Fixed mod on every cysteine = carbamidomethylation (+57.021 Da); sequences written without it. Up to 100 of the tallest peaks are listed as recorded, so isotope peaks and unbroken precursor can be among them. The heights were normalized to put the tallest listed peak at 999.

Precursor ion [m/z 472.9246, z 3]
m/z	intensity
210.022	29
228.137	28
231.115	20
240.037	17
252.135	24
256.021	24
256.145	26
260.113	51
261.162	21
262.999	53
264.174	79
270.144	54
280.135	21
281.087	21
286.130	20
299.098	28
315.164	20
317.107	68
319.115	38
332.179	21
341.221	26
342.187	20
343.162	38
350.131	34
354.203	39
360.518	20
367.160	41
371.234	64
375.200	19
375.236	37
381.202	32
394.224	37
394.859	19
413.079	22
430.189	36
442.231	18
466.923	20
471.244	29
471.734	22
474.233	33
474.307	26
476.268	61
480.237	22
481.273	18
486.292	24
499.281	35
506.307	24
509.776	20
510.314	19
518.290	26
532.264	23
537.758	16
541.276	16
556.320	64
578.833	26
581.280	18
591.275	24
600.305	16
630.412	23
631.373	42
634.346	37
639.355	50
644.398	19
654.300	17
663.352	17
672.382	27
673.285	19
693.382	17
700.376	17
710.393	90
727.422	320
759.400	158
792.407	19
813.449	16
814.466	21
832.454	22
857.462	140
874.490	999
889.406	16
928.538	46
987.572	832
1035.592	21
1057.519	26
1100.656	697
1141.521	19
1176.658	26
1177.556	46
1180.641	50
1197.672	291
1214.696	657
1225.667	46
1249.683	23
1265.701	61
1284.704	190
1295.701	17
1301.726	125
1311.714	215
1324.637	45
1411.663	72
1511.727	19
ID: DSNLLFAERPVR
Posterior probability: 99%
Modified residues: none; Molecular formula: C62H101N19O19; Theoretical neutral mass: 1415.7521 Da; Matched intensity: 64%; Bond coverage: 8 of 11; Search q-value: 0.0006; Species: Saccharomyces cerevisiae; Order not fixed by the main ion series: A7-E8, P10-R12
Matched peaks:
- y3, 371.23
- y4(2+), 264.17
- y6, 727.42
- y7, 874.49
- y8, 987.57
- y9, 1100.66
- y10, 1214.70
- y11, 1301.73
- b3, 317.11
- b4, 430.19
- y4-17, 510.31
- y5-17, 639.36
- y6-17, 710.39
- y7-17, 857.46
- y10-17, 1197.67
- y11-17, 1284.70
- b3-18, 299.10
- prec-18(3+), 466.92
- internal-SNL, 315.16

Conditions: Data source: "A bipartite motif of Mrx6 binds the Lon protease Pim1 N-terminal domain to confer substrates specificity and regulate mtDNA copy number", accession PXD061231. Species: Saccharomyces cerevisiae. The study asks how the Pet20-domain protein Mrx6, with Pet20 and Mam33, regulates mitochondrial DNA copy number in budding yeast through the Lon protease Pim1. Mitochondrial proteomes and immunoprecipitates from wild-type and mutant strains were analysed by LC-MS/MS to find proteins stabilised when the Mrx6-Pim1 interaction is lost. Sample conditions: material: mitochondria. Proteins were proteolysed with trypsin. Data acquired on impact II. Fragment m/z values are singly charged equivalents where a charge could be assigned, and as recorded otherwise.